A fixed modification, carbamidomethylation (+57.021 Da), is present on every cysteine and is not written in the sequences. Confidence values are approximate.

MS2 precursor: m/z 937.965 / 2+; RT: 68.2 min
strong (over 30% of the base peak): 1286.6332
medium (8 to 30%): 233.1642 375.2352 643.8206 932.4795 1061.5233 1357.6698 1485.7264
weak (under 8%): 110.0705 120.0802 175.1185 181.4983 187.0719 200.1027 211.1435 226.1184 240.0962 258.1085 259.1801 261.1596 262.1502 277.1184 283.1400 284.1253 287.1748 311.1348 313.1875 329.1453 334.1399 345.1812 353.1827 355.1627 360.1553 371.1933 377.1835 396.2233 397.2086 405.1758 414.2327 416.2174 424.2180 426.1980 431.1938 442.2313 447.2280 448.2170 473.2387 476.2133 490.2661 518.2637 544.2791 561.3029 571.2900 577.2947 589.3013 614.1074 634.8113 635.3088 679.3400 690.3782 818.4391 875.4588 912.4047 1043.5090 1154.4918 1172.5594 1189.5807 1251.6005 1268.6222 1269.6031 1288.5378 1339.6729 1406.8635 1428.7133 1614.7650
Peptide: LFEGAAPQEGGQLSDLSR
Probability: 0.99
Other contenders: n/a
Mods: none; Elemental formula: C80H127N23O29; Matched intensity: 84%; Bond coverage: 16 of 17; Source protein: Uncharacterized protein (TGME49_243460, S8FA25); Neutral mass: 1873.915 Da
Identified fragments: 175.1185 y1 | 262.1502 y2 | 375.2352 y3 | 490.2661 y4 | 577.2947 y5 | 690.3782 y6 | 818.4391 y7 | 875.4588 y8 | 932.4795 y9 | 1061.5233 y10 | 1189.5807 y11 | 1286.6332 y12 | 643.8206 y12++ | 1357.6698 y13 | 679.3400 y13++ | 1428.7133 y14 | 1485.7264 y15 | 1614.7650 y16 | 261.1596 b2 | 447.2280 b4 | 518.2637 b5 | 589.3013 b6 | 473.2387 y4-NH3 | 1043.5090 y10-H2O | 1172.5594 y11-NH3 | 1268.6222 y12-H2O | 1269.6031 y12-NH3 | 634.8113 y12-H2O++ | 635.3088 y12-NH3++ | 571.2900 b6-H2O | 233.1642 a2 | 561.3029 a6 | 187.0719 int. EG | 200.1027 int. GAA | 226.1184 int. PQ | 240.0962 int. QE-H2O | 258.1085 int. QE | 277.1184 int. FE | 329.1453 int. EGAA | 334.1399 int. FEG | 355.1627 int. PQE | 405.1758 int. FEGA | 426.1980 int. APQE | 120.0802 F immonium

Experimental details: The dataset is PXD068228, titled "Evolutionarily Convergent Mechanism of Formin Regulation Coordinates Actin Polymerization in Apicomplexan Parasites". The biological source of the sample is Toxoplasma gondii ME49. Sample conditions: strain: ME49; extract: in-gel tryptic digest. Digestion was done with trypsin. Which instrument? Orbitrap Eclipse.